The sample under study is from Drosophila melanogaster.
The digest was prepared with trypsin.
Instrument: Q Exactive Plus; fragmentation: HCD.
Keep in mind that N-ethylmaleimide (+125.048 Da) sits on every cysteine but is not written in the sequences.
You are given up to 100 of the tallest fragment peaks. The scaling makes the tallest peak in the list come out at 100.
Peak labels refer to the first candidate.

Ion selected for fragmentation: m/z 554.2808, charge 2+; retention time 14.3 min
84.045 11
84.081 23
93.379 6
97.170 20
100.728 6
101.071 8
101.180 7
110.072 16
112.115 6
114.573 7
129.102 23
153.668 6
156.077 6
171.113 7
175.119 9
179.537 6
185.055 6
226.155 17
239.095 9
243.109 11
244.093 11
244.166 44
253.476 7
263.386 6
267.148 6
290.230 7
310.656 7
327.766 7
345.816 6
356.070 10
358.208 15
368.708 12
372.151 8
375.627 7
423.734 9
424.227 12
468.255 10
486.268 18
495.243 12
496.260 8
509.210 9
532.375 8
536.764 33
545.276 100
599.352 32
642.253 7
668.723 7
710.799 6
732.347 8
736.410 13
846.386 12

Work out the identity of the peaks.
545.276 [precursor-H2O++], 244.166 [y2], 599.352 [y5], 129.102 [y1-H2O], 84.081 [immonium K-NH3], 486.268 [y4], 226.155 [y2-H2O], 110.072 [immonium H], 358.208 [y3], 736.410 [y6], 424.227 [y7-NH3++], 846.386 [b7-H2O], 368.708 [y6++], 244.093 [b2], 243.109 [internal-NQ], 84.045 [immonium E-H2O], 468.255 [y4-H2O], 509.210 [b4], 732.347 [b6-H2O], 372.151 [b3], 101.071 [immonium Q]

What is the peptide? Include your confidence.
ENQHIQNPK (99%)

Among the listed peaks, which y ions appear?
y2, y3, y4, y5 and y6.

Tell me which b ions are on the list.
b2, b3 and b4.

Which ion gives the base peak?
Peak m/z 545.276 -> precursor-H2O++: the whole peptide after loss of water.

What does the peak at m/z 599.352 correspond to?
Peak at m/z 599.352, assigned y5: the last 5 residues (IQNPK), charge 1+.